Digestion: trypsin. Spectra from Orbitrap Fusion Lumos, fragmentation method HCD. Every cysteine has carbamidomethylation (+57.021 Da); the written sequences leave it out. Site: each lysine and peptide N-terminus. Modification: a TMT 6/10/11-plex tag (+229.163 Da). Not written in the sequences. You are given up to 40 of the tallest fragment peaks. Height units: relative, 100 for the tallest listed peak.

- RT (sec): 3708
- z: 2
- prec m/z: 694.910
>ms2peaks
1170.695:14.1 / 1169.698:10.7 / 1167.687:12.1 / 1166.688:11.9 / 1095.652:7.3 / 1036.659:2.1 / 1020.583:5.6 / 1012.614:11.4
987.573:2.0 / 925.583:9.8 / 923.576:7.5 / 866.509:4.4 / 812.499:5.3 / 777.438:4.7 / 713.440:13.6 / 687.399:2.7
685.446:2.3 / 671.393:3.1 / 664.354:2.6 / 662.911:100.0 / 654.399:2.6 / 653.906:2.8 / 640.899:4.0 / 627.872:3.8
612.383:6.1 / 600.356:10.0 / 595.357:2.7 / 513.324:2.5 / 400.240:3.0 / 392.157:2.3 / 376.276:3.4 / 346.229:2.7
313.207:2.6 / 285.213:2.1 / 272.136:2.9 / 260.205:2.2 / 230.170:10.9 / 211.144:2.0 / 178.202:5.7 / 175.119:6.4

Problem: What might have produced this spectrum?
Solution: M[+15.9949]SLSLPLINR
Estimated confidence: 0.99

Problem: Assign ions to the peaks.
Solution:
- 175.119: y1+
- 230.170: cleaved tag
- 272.136: y2-NH3+
- 400.240: b2-CH4SO+
- 513.324: b3-CH4SO+
- 595.357: y5-NH3+
- 600.356: b4-CH4SO+
- 612.383: y5+
- 662.911: precursor-CH4SO++
- 664.354: b4+
- 713.440: b5-CH4SO+
- 777.438: b5+
- 812.499: y7+
- 923.576: b7-CH4SO+
- 925.583: y8+
- 987.573: b7+
- 1012.614: y9+
- 1036.659: b8-CH4SO+

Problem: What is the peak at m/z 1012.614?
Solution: m/z 1012.614 = y9+; the last 9 residues (SLSLPLINR), charge 1+.

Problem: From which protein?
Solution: GDH/6PGL endoplasmic bifunctional protein (H6pd, Q8CFX1), residues 727 to 736.

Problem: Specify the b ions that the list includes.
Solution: b4, b5 and b7.